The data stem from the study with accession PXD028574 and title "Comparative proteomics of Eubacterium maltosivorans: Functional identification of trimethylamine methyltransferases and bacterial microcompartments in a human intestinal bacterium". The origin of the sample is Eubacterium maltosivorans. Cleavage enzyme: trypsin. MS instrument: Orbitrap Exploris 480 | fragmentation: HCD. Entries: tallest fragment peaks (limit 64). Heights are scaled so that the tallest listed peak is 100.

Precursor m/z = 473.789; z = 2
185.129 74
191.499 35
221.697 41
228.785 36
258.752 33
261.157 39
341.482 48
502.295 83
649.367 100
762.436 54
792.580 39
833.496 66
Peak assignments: b2 = 185.129, y2 = 261.157, y5 = 502.295, y6 = 649.367, y7 = 762.436, y8 = 833.496
Candidate sequences: {"IALFAGINK": 0.99}
Share of listed intensity explained: 64%
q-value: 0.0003
Protein: 3-hydroxyacyl-[acyl-carrier-protein] dehydratase (fabZ, A0A4P9C5T3)
Position in protein: 82-90
Observed mass: 945.563 Da
Order taken from the database: A5-I7, N8-K9